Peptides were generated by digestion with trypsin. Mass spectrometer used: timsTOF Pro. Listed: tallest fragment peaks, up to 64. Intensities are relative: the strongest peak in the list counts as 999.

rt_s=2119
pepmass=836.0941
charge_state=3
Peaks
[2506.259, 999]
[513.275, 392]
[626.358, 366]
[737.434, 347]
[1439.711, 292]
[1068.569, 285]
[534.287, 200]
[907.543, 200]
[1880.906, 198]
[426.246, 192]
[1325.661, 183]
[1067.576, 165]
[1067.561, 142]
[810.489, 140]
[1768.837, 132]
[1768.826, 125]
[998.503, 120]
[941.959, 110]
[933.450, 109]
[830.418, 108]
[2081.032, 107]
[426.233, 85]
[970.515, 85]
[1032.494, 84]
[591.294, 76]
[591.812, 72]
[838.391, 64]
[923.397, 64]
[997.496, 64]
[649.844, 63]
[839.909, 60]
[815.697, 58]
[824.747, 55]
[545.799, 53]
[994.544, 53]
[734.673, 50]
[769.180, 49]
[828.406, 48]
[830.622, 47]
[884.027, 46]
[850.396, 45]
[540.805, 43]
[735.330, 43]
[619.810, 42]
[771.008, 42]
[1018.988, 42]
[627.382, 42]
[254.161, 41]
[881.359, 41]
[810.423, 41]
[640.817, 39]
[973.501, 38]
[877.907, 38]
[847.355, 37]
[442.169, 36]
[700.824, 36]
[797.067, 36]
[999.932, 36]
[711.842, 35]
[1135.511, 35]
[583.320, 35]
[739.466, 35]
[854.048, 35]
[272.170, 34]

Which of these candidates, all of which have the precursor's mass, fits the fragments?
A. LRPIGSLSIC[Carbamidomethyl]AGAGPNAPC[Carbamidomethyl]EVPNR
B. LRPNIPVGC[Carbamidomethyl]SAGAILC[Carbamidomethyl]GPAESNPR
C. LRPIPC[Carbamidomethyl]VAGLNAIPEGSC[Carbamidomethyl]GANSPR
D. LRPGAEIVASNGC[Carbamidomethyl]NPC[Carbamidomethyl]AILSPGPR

D
The b and y ion matches total 1 for A, 2 for B, 1 for C and 17 for D.

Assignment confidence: 99%
Annotation: 2506.259 [p]; 513.275 [y5]; 626.358 [y6]; 737.434 [b7]; 1439.711 [b14]; 534.287 [y10++]; 907.543 [b9]; 1880.906 [b18]; 426.246 [y4]; 1325.661 [b13]; 1067.561 [y10]; 810.489 [y8]; 941.959 [y18++]; 933.450 [y18-NH3++]; 830.418 [p-NH3+++]; 2081.032 [b20]; 970.515 [y9]; 1032.494 [b20-NH3++]; 997.496 [b19++]; 839.909 [b16-H2O++]; 545.799 [b11-H2O++]; 254.161 [y2-H2O]; 711.842 [b14-NH3++]; 583.320 [b12++]; 272.170 [y2]